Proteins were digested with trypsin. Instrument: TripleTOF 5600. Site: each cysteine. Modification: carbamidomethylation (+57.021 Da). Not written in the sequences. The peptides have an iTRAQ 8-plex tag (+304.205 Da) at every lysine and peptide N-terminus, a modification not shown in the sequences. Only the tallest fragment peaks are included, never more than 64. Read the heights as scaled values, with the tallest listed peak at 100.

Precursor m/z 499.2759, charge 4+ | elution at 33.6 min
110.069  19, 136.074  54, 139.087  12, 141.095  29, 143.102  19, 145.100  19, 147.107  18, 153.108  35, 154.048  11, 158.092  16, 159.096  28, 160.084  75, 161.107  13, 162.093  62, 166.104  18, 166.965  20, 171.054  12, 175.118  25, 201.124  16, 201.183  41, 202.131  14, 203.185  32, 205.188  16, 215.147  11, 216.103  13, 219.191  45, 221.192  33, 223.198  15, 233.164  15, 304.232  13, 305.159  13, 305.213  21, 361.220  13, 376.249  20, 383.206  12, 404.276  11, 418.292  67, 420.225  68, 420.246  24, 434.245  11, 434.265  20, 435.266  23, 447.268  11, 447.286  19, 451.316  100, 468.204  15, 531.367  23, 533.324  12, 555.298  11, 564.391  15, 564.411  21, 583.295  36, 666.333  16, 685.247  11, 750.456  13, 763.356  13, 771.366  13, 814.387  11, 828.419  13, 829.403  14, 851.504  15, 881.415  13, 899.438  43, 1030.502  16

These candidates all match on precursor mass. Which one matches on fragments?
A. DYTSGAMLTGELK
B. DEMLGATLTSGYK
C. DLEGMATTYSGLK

A
b and y ions matched: 9 for A, 2 for B and 4 for C.

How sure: 0.90
Peak assignments: imm. Y 136.074; tag ion 305.213; b(1) 420.246; y(1) 451.316; a(2) 555.298; y(2) 564.411; b(2) 583.295; b(3)-18 666.333; y(4) 750.456; b(5) 828.419; y(5) 851.504; b(6)-18 881.415; b(6) 899.438; b(7) 1030.502